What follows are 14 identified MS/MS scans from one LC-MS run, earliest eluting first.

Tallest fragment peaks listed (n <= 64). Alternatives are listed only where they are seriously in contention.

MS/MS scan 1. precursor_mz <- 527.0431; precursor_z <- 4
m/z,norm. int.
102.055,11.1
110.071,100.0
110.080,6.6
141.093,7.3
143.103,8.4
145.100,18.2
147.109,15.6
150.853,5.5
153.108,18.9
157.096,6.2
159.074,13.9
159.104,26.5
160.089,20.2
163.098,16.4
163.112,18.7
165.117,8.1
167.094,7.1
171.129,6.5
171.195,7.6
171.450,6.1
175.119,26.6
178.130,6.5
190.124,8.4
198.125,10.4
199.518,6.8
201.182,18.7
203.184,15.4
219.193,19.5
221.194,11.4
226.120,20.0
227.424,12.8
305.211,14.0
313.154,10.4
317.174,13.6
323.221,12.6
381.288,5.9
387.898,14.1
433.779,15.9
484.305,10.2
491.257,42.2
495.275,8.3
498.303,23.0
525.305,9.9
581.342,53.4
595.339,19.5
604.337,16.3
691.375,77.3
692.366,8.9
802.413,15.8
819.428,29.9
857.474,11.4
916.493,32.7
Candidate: (itraq8)-K(itraq8)EEGHPQSLGTASR (0.99)
PTMs: an iTRAQ 8-plex tag on the N-terminus and an iTRAQ 8-plex tag on K1; Mass error: -2.5 ppm; Matched intensity: 49%; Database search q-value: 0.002; Neutral mass: 2104.143 Da; Stretches of unproven order: K1-E2, G4-H5, G10-S13
What each peak is:
- imm E, 102.055
- imm H, 110.071
- y(1), 175.119
- internal PQ-CO, 198.125
- internal PQ, 226.120
- whole tag, 305.211
- b(2)++, 433.779
- y(5), 491.257
- b(3)++, 498.303
- b(5)++, 595.339
- y(6), 604.337
- y(7), 691.375
- y(8)-NH3, 802.413
- y(8), 819.428
- y(9), 916.493

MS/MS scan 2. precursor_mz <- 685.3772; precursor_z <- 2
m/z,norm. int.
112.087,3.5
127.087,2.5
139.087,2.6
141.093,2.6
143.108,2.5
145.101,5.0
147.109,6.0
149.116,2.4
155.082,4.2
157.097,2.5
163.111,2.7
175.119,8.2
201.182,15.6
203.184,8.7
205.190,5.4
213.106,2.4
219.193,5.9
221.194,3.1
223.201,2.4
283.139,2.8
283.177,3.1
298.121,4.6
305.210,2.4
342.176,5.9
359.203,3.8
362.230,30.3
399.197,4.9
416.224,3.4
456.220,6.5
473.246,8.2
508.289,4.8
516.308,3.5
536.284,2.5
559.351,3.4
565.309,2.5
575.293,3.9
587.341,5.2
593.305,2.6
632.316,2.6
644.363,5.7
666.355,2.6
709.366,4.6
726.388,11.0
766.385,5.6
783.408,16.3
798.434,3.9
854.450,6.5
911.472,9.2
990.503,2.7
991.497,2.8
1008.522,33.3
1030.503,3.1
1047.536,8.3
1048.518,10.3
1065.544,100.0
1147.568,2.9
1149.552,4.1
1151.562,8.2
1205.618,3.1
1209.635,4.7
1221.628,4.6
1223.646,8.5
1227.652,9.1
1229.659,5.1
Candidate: (itraq8)-GPGAGPGVGGPSR (0.99)
PTMs: an iTRAQ 8-plex tag on the N-terminus; Mass error: -1.3 ppm; Matched intensity: 41%; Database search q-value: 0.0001; Neutral mass: 1368.740 Da; Stretches of unproven order: P6-G7, P11-S12
What each peak is:
- imm R-NH3, 112.087
- y(1), 175.119
- internal PGAG, 283.139
- whole tag, 305.210
- y(3)-NH3, 342.176
- y(3), 359.203
- b(1), 362.230
- y(4)-NH3, 399.197
- y(4), 416.224
- y(5)-NH3, 456.220
- y(5), 473.246
- b(3), 516.308
- a(4), 559.351
- b(4), 587.341
- b(5), 644.363
- y(8)-NH3, 709.366
- y(8), 726.388
- y(9)-NH3, 766.385
- y(9), 783.408
- b(7), 798.434
- y(10), 854.450
- y(11), 911.472
- y(12)-H2O, 990.503
- y(12)-NH3, 991.497
- y(12), 1008.522

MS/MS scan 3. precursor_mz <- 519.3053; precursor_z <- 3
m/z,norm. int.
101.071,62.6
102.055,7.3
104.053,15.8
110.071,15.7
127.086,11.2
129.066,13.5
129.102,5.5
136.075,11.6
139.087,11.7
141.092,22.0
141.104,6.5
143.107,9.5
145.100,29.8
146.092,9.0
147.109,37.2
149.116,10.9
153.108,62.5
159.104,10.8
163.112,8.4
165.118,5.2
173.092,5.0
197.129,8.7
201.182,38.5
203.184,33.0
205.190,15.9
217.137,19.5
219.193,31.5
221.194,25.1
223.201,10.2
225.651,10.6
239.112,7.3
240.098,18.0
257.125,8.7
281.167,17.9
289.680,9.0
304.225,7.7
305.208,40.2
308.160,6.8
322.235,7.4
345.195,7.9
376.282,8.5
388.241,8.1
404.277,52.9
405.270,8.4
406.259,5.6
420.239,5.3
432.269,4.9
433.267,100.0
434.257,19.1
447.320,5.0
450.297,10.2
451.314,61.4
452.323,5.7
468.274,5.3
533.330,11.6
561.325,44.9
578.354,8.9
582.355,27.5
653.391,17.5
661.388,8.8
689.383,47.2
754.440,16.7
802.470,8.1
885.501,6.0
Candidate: (itraq8)-QQQLTAMK(itraq8) (0.99)
PTMs: an iTRAQ 8-plex tag on the N-terminus and an iTRAQ 8-plex tag on K8; Mass error: -4.7 ppm; Matched intensity: 40%; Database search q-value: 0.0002; Neutral mass: 1554.894 Da; Stretches of unproven order: none
What each peak is:
- imm Q, 101.071
- imm M, 104.053
- whole tag, 305.208
- a(1), 405.270
- b(1), 433.267
- y(1), 451.314
- a(2), 533.330
- b(2), 561.325
- y(2), 582.355
- y(3), 653.391
- a(3), 661.388
- b(3), 689.383
- y(4), 754.440
- b(4), 802.470
- b(5)-H2O, 885.501

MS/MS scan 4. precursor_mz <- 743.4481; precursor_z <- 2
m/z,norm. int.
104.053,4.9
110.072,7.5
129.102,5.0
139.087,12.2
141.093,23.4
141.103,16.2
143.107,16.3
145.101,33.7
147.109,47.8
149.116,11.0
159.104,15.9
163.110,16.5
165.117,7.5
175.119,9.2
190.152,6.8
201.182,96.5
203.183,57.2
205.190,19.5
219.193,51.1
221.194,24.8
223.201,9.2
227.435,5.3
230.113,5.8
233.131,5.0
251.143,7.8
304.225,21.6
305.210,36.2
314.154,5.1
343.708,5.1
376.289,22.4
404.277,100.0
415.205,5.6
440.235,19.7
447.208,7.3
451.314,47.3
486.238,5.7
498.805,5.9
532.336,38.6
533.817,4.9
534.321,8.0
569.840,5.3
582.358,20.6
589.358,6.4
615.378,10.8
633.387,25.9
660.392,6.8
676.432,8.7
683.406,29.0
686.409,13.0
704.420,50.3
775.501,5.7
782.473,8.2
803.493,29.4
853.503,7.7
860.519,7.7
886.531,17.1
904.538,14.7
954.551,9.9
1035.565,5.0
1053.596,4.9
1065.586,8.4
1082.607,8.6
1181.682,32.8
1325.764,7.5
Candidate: (itraq8)-VQTAVTMK(itraq8) (0.99)
PTMs: an iTRAQ 8-plex tag on the N-terminus and an iTRAQ 8-plex tag on K8; Mass error: -2.0 ppm; Matched intensity: 43%; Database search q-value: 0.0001; Neutral mass: 1484.882 Da; Stretches of unproven order: none
What each peak is:
- imm M, 104.053
- whole tag, 305.210
- a(1), 376.289
- b(1), 404.277
- y(1), 451.314
- b(2), 532.336
- y(2), 582.358
- b(3)-H2O, 615.378
- b(3), 633.387
- y(3), 683.406
- b(4)-H2O, 686.409
- b(4), 704.420
- y(4), 782.473
- b(5), 803.493
- y(5), 853.503
- b(6)-H2O, 886.531
- b(6), 904.538
- y(6), 954.551
- b(7), 1035.565
- y(7)-NH3, 1065.586
- y(7), 1082.607

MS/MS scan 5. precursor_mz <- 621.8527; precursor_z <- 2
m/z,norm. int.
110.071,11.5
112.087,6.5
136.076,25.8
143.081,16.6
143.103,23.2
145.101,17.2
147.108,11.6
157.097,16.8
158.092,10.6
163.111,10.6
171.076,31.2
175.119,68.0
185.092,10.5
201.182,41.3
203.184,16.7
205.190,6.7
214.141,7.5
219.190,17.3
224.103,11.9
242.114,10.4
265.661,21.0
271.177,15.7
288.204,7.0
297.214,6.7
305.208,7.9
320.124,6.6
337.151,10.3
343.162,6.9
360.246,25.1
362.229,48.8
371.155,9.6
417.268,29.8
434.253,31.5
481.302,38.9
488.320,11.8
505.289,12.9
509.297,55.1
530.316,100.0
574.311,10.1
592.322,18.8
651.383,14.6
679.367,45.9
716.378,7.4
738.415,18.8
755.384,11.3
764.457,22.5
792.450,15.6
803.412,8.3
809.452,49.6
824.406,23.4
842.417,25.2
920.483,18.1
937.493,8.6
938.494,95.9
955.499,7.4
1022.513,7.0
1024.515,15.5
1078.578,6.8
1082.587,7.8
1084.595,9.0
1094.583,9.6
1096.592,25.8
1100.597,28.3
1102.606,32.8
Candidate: (itraq8)-EASYSLIR (0.99)
PTMs: an iTRAQ 8-plex tag on the N-terminus; Mass error: -1.1 ppm; Matched intensity: 28%; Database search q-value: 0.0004; Neutral mass: 1241.691 Da; Stretches of unproven order: none
What each peak is:
- imm R-NH3, 112.087
- imm Y, 136.076
- y(1)-NH3, 158.092
- y(1), 175.119
- y(2)-NH3, 271.177
- y(2), 288.204
- b(1), 434.253
- y(4), 488.320
- b(2), 505.289
- b(3)-H2O, 574.311
- b(3), 592.322
- y(5), 651.383
- y(6), 738.415
- b(4), 755.384
- y(7), 809.452
- b(5)-H2O, 824.406
- b(5), 842.417
- b(6)-H2O, 937.493
- b(6), 955.499

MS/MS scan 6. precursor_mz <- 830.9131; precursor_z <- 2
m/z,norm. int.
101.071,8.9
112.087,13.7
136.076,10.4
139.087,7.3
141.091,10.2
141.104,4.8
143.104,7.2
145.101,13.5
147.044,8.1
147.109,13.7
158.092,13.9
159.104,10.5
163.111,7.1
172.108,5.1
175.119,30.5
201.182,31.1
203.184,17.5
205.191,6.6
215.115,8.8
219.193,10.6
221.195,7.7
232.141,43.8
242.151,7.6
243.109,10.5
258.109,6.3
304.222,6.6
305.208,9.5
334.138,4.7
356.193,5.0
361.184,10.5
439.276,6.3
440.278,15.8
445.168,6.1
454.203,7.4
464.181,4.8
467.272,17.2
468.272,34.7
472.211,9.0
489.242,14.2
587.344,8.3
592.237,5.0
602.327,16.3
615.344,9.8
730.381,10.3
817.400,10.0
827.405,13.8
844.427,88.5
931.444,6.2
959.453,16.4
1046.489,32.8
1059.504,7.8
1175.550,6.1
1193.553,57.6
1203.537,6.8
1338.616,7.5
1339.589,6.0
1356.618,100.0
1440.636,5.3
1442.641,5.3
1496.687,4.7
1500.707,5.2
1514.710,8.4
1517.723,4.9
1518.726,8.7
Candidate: (itraq8)-YFSDNQLQEGR (0.99)
PTMs: an iTRAQ 8-plex tag on the N-terminus; Mass error: -2.6 ppm; Matched intensity: 58%; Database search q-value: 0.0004; Neutral mass: 1659.812 Da; Stretches of unproven order: none
What each peak is:
- imm Q, 101.071
- imm R-NH3, 112.087
- imm Y, 136.076
- y(1)-NH3, 158.092
- y(1), 175.119
- y(2)-NH3, 215.115
- y(2), 232.141
- internal QL, 242.151
- internal NQ, 243.109
- internal QE, 258.109
- internal NQL, 356.193
- y(3), 361.184
- a(1), 440.278
- internal SDNQ, 445.168
- b(1), 468.272
- y(4)-NH3, 472.211
- y(4), 489.242
- a(2), 587.344
- y(5), 602.327
- b(2), 615.344
- y(6), 730.381
- b(4), 817.400
- y(7)-NH3, 827.405
- y(7), 844.427
- b(5), 931.444
- y(8), 959.453
- y(9), 1046.489
- b(6), 1059.504
- y(10)-H2O, 1175.550
- y(10), 1193.553

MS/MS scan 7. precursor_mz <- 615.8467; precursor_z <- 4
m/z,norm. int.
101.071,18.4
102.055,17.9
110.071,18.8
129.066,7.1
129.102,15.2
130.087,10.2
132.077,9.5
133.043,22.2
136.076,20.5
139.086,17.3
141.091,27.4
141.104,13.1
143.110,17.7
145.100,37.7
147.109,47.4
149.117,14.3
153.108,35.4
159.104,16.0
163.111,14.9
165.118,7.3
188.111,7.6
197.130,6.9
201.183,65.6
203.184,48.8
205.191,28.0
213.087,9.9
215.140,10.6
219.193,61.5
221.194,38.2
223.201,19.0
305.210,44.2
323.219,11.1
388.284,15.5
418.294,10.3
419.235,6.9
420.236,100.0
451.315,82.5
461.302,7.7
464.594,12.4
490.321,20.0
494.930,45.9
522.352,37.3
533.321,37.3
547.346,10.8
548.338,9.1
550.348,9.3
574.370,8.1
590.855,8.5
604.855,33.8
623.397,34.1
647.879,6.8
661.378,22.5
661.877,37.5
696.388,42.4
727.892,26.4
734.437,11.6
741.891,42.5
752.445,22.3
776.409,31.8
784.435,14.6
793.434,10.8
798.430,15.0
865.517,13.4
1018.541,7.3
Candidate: (itraq8)-DLQDK(itraq8)NC(cam)LLETAK(itraq8) (0.99)
PTMs: an iTRAQ 8-plex tag on the N-terminus, an iTRAQ 8-plex tag on K5, carbamidomethylation on C7 and an iTRAQ 8-plex tag on K13; Mass error: -9.9 ppm; Matched intensity: 41%; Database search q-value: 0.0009; Neutral mass: 2459.358 Da; Stretches of unproven order: none
What each peak is:
- imm Q, 101.071
- imm E, 102.055
- imm C(cam), 133.043
- whole tag, 305.210
- b(1), 420.236
- y(1), 451.315
- y(2), 522.352
- b(2), 533.321
- b(5)++, 604.855
- y(3), 623.397
- b(3), 661.378
- b(6)++, 661.877
- y(4)-H2O, 734.437
- b(7)++, 741.891
- y(4), 752.445
- b(4), 776.409
- b(8)++, 798.430
- y(5), 865.517

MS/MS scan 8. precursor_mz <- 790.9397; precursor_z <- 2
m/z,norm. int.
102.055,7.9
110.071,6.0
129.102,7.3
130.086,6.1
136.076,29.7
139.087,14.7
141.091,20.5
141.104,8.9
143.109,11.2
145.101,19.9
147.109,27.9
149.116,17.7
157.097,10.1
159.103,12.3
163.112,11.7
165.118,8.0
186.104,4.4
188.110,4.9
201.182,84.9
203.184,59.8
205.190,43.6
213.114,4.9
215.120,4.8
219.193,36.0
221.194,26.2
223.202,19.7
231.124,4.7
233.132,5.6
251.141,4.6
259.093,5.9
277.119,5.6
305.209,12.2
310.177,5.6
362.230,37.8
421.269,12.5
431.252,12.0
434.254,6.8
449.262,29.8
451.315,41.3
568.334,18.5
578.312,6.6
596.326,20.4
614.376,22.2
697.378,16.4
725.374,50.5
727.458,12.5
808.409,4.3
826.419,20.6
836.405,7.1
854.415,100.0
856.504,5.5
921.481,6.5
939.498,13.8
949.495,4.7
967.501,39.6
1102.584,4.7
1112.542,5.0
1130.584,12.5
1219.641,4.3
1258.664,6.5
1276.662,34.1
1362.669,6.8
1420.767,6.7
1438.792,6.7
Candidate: (itraq8)-GSFEEIYK(itraq8) (0.99)
PTMs: an iTRAQ 8-plex tag on the N-terminus and an iTRAQ 8-plex tag on K8; Mass error: -3.7 ppm; Matched intensity: 48%; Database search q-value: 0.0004; Neutral mass: 1579.865 Da; Stretches of unproven order: none
What each peak is:
- imm E, 102.055
- imm Y, 136.076
- internal EE, 259.093
- whole tag, 305.209
- b(1), 362.230
- a(2), 421.269
- b(2)-H2O, 431.252
- b(2), 449.262
- y(1), 451.315
- a(3), 568.334
- b(3)-H2O, 578.312
- b(3), 596.326
- y(2), 614.376
- a(4), 697.378
- b(4), 725.374
- y(3), 727.458
- a(5), 826.419
- b(5)-H2O, 836.405
- b(5), 854.415
- y(4), 856.504
- a(6), 939.498
- b(6)-H2O, 949.495
- b(6), 967.501
- b(7)-H2O, 1112.542
- y(7), 1219.641

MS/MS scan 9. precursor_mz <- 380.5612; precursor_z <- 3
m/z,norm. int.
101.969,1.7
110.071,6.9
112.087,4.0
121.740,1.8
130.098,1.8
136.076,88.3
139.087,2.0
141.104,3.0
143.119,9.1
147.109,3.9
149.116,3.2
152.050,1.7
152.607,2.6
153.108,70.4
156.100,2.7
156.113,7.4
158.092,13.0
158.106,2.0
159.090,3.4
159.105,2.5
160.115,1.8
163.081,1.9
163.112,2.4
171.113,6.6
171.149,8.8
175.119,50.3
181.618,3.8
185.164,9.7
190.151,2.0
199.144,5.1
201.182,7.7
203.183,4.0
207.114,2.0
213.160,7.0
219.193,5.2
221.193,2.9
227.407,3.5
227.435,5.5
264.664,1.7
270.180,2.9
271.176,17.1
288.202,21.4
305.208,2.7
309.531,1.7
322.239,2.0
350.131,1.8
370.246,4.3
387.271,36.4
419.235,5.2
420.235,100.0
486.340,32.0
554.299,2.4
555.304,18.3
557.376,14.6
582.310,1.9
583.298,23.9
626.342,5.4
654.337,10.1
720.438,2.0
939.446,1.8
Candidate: (itraq8)-DYAVVLR (0.99)
PTMs: an iTRAQ 8-plex tag on the N-terminus; Mass error: -3.1 ppm; Matched intensity: 73%; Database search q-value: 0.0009; Neutral mass: 1138.662 Da; Stretches of unproven order: none
What each peak is:
- imm R-NH3, 112.087
- imm Y, 136.076
- internal AV-CO, 143.119
- y(1)-NH3, 158.092
- internal AV, 171.113
- internal VV-CO, 171.149
- y(1), 175.119
- internal VL-CO, 185.164
- internal VV, 199.144
- internal VL, 213.160
- internal AVV, 270.180
- y(2)-NH3, 271.176
- y(2), 288.202
- y(3)-NH3, 370.246
- y(3), 387.271
- b(1), 420.235
- y(4), 486.340
- a(2), 555.304
- y(5), 557.376
- b(2), 583.298
- a(3), 626.342
- b(3), 654.337
- y(6), 720.438

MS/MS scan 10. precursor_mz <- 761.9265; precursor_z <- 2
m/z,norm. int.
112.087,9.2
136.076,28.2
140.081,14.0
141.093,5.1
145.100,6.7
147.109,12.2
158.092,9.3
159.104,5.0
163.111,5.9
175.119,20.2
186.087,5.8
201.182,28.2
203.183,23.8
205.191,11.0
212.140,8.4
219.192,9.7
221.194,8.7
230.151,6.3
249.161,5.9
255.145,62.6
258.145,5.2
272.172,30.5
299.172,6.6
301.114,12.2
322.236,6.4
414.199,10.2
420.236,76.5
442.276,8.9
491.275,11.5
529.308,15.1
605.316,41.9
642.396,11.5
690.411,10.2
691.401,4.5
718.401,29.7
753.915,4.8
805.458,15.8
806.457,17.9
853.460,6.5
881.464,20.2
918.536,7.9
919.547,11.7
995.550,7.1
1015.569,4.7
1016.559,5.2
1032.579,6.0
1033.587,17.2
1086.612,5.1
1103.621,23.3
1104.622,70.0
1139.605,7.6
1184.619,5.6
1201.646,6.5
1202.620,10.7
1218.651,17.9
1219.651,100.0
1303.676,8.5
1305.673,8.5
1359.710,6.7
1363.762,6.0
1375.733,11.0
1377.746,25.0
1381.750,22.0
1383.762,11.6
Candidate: (itraq8)-DANLYISGLPR (0.99)
PTMs: an iTRAQ 8-plex tag on the N-terminus; Mass error: -4.8 ppm; Matched intensity: 44%; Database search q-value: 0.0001; Neutral mass: 1521.838 Da; Stretches of unproven order: G8-L9
What each peak is:
- imm R-NH3, 112.087
- imm Y, 136.076
- y(1)-NH3, 158.092
- y(1), 175.119
- internal AN, 186.087
- y(2)-NH3, 255.145
- internal ISG, 258.145
- y(2), 272.172
- internal ANL, 299.172
- b(1), 420.236
- y(4), 442.276
- b(2), 491.275
- y(5), 529.308
- b(3), 605.316
- y(6), 642.396
- a(4), 690.411
- b(4), 718.401
- y(7), 805.458
- b(5), 881.464
- y(8), 918.536
- y(9)-NH3, 1015.569
- y(9), 1032.579
- y(10), 1103.621

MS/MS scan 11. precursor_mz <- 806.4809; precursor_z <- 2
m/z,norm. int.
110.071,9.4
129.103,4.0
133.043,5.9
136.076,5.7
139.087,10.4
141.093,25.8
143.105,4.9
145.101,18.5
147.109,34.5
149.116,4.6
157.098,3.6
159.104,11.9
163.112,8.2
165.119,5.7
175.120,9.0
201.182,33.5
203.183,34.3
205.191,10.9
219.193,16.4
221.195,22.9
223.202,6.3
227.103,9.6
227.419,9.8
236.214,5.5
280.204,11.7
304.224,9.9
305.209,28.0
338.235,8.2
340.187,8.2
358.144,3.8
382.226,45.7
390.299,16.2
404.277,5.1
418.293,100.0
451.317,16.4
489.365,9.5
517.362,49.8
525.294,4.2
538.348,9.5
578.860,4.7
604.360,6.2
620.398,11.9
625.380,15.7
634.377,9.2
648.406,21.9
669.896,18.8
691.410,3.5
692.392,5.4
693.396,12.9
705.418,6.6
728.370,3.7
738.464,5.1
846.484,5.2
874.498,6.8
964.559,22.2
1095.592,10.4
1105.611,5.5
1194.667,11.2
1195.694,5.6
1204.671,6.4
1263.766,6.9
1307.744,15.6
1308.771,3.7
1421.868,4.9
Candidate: (itraq8)-LVMPELSSK(itraq8) (0.99)
PTMs: an iTRAQ 8-plex tag on the N-terminus and an iTRAQ 8-plex tag on K9; Mass error: -3.4 ppm; Matched intensity: 39%; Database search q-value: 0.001; Neutral mass: 1610.947 Da; Stretches of unproven order: P4-E5
What each peak is:
- whole tag, 305.209
- internal PEL, 340.187
- internal MPE, 358.144
- a(1), 390.299
- b(1), 418.293
- y(1), 451.317
- a(2), 489.365
- b(2), 517.362
- y(2), 538.348
- y(3), 625.380
- b(3), 648.406
- y(4), 738.464
- b(5), 874.498
- y(6), 964.559
- y(7), 1095.592
- y(8), 1194.667

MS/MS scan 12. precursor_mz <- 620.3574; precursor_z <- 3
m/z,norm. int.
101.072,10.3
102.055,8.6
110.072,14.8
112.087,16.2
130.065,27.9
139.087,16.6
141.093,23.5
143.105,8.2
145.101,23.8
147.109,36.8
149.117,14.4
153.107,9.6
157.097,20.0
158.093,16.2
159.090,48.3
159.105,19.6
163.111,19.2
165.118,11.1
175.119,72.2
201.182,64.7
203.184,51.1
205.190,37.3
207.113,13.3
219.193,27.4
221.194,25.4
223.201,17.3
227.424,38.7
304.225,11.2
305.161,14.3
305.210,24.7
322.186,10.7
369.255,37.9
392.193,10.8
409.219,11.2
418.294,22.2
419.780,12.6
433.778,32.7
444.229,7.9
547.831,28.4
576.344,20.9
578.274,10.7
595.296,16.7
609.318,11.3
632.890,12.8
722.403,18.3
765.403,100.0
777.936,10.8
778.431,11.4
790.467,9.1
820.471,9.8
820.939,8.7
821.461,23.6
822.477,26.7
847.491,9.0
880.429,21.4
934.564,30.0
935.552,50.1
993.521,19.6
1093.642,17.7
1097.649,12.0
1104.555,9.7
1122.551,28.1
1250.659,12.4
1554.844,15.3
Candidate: (itraq8)-K(itraq8)ELDGLWSFR (0.99)
PTMs: an iTRAQ 8-plex tag on the N-terminus and an iTRAQ 8-plex tag on K1; Mass error: -3.2 ppm; Matched intensity: 40%; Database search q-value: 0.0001; Neutral mass: 1858.050 Da; Stretches of unproven order: none
What each peak is:
- imm E, 102.055
- imm R-NH3, 112.087
- y(1)-NH3, 158.093
- imm W, 159.090
- y(1), 175.119
- y(2)-NH3, 305.161
- whole tag, 305.210
- y(2), 322.186
- b(1)++, 369.255
- y(3)-NH3, 392.193
- y(3), 409.219
- b(2)++, 433.778
- b(4)++, 547.831
- b(5)++, 576.344
- y(4)-NH3, 578.274
- y(4), 595.296
- b(6)++, 632.890
- y(6), 765.403
- y(7), 880.429
- y(8), 993.521
- y(9)-H2O, 1104.555
- y(9), 1122.551

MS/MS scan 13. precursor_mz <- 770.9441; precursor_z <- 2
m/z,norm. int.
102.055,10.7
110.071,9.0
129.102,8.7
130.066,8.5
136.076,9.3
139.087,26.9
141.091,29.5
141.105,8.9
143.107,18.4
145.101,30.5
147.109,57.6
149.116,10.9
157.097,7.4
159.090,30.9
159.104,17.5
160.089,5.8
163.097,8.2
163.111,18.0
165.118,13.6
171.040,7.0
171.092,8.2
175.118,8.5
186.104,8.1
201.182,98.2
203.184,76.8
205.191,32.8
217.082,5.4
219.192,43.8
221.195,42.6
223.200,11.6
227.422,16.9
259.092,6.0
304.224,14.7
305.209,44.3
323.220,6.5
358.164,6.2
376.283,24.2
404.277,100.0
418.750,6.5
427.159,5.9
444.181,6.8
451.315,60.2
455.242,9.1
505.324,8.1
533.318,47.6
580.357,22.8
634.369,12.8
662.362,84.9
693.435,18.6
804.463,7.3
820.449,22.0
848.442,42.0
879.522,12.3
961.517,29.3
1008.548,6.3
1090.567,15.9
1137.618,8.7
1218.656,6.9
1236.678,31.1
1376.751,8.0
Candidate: (itraq8)-VEEWLEK(itraq8) (0.99)
PTMs: an iTRAQ 8-plex tag on the N-terminus and an iTRAQ 8-plex tag on K7; Mass error: -1.4 ppm; Matched intensity: 44%; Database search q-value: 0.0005; Neutral mass: 1539.874 Da; Stretches of unproven order: none
What each peak is:
- imm E, 102.055
- imm W, 159.090
- whole tag, 305.209
- a(1), 376.283
- b(1), 404.277
- y(1), 451.315
- a(2), 505.324
- b(2), 533.318
- y(2), 580.357
- a(3), 634.369
- b(3), 662.362
- y(3), 693.435
- a(4), 820.449
- b(4), 848.442
- y(4), 879.522
- b(5), 961.517
- y(5), 1008.548
- b(6), 1090.567
- y(6), 1137.618

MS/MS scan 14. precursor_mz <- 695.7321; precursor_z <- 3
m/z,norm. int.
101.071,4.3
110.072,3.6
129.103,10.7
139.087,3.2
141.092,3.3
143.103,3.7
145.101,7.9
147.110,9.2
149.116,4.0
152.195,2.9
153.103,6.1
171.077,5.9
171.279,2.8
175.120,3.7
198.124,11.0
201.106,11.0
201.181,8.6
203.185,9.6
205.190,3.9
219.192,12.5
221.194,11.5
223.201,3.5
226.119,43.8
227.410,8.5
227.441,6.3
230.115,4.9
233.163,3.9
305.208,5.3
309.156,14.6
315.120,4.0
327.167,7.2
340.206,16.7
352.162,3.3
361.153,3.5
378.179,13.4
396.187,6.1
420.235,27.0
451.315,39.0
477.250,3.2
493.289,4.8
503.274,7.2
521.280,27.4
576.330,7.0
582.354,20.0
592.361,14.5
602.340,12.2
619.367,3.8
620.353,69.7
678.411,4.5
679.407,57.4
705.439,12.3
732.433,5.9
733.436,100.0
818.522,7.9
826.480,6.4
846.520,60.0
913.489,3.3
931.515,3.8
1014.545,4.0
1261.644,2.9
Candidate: (itraq8)-DTVLLPQTSFPMK(itraq8) (0.99)
PTMs: an iTRAQ 8-plex tag on the N-terminus and an iTRAQ 8-plex tag on K13; Mass error: -2.7 ppm; Matched intensity: 70%; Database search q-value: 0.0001; Neutral mass: 2084.174 Da; Stretches of unproven order: P6-Q7
What each peak is:
- imm Q, 101.071
- internal PQ-CO, 198.124
- internal PQ, 226.119
- whole tag, 305.208
- y(3)++, 340.206
- b(1), 420.235
- y(1), 451.315
- a(2), 493.289
- b(2)-H2O, 503.274
- b(2), 521.280
- y(2), 582.354
- a(3), 592.361
- b(3)-H2O, 602.340
- b(3), 620.353
- y(3), 679.407
- a(4), 705.439
- b(4), 733.436
- a(5), 818.522
- y(4), 826.480
- b(5), 846.520
- y(5), 913.489
- y(6), 1014.545

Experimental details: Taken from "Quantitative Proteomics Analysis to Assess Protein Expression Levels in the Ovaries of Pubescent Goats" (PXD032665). Sampled organism(s): Capra hircus. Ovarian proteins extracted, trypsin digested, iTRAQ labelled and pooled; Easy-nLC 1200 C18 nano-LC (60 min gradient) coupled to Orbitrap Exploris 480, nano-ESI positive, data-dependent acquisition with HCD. Recorded for this sample: strain: Anhui white goat; material: ovary; itraq mix: prepubertal and pubertal ovaries. The enzyme used for digestion was trypsin.